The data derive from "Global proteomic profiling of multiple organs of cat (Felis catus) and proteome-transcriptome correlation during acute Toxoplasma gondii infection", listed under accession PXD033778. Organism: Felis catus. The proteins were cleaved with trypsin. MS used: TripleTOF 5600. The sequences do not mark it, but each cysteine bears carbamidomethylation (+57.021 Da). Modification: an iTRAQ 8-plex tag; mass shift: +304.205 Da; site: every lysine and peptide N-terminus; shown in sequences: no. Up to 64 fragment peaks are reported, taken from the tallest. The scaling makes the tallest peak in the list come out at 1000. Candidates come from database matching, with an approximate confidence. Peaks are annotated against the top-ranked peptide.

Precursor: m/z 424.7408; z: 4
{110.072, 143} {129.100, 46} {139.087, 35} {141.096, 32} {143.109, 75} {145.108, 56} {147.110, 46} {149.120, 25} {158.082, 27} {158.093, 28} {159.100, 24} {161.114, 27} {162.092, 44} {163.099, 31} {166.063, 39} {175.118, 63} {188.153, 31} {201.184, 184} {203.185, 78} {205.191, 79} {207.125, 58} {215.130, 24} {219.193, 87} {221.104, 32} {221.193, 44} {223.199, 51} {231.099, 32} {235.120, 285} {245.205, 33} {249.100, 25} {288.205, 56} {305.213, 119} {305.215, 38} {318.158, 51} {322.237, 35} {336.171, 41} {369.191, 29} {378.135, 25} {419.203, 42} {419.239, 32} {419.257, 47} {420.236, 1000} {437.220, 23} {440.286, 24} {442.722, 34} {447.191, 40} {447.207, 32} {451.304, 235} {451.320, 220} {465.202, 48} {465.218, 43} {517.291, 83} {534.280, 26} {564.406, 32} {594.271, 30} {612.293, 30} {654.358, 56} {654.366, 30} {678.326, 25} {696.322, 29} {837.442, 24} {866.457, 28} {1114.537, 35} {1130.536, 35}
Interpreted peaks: H immonium = 110.072, intact tag = 305.213, b4-H2O 2+ = 369.191, b1 = 420.236, b5 2+ = 442.722, y1 = 451.320, b2 = 517.291, y2 = 564.406, b3 = 654.358, b7-H2O = 1114.537
Best hit: DPHTEFTLK
Posterior probability: 99%
Modified residues: only the fixed ones; Molecular formula: C63[13C]14H122N18[15N]2O22; Calculated monoisotopic mass: 1694.9453 Da; Precursor error: -6.6 ppm; Matched intensity: 39%; Cleavages seen: 6 of 8; From protein: Collagen type XII alpha 1 chain (COL12A1, A0ABI7XGY5); Species: Felis catus; Residues the ladder does not order: T4-E5, F6-T7